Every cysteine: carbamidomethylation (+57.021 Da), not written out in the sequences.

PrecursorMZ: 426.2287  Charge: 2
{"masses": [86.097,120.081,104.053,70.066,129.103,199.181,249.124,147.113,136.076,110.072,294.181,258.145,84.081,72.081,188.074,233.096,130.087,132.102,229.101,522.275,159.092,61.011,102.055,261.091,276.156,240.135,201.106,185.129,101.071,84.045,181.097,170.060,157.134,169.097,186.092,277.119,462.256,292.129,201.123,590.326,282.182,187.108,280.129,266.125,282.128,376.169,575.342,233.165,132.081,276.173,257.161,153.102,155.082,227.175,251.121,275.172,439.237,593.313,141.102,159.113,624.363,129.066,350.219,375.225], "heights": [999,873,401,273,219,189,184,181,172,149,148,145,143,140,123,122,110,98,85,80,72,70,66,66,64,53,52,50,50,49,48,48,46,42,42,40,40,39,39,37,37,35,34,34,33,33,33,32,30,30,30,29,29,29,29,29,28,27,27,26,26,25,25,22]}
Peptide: FELSVEK
Estimated probability: 95%
Calculated mass: 850.4436 Da | Matched intensity: 53% | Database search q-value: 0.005 | Neutral mass: 850.443 Da
Identified fragments: 72.081 -> immonium V, 84.045 -> immonium E-H2O, 84.081 -> immonium K-NH3, 86.097 -> immonium L/I, 102.055 -> immonium E, 120.081 -> immonium F, 129.103 -> y_1-H2O, 130.087 -> y_1-NH3, 147.113 -> y_1, 159.113 -> int. SV-CO, 169.097 -> int. SV-H2O, 187.108 -> int. SV, 201.123 -> int. LS, 249.124 -> a_2, 258.145 -> y_2-H2O, 276.156 -> y_2, 277.119 -> b_2, 375.225 -> y_3, 462.256 -> y_4, 575.342 -> y_5

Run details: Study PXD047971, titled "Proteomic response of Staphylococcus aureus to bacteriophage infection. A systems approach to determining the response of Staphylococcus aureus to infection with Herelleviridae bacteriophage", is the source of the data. Taxonomy: Staphylococcus aureus. Sample details: strain: SA191REV (sequence type 239); material: cells; medium: LB. Digest: trypsin. Source instrument: Q Exactive HF.